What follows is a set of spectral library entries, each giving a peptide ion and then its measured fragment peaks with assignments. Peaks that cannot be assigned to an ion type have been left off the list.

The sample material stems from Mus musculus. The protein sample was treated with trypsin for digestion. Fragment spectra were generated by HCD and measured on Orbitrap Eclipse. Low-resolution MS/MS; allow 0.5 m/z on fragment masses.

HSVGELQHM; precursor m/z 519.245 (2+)
225.0 [2169] b2
287.1 [1848] y2
415.0 [10000] y3
415.9 [390] y3 M+1
623.4 [758] b6
696.3 [470] y6-H2O
733.3 [555] b7-H2O
751.3 [1617] b7
813.4 [687] y7
900.4 [1090] y8
Match probability: 99%

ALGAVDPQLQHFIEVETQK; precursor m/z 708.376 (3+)
185.2 [3412] b2
242.2 [3873] b3
285.2 [778] a4
313.1 [1822] b4
376.2 [1406] y3
533.0 [789] y13+++
604.3 [1286] y5
702.3 [1111] parent-H2O+++
750.4 [910] y12++
798.9 [10000] y13++
801.0 [834] b15-H2O++
846.4 [1392] y7
847.4 [962] y7 M+1
856.4 [2974] y14++
906.1 [5623] y15++
941.4 [1518] y16++
970.0 [9960] y17++
993.6 [1007] b10 or y8
Match probability: 99%

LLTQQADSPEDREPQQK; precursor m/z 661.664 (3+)
199.1 [3757] a2
227.2 [2457] b2
257.2 [525] y2-H2O
328.1 [1026] b3
500.3 [768] y4
563.7 [834] y9++
607.1 [1697] y10++
624.4 [1696] y16+++
655.8 [3800] parent-H2O+++
664.7 [3114] y11++
700.2 [1727] y12++
764.5 [7195] y13++
828.4 [1303] y14++
879.0 [10000] y15++
935.7 [1865] y16++
Match probability: 99%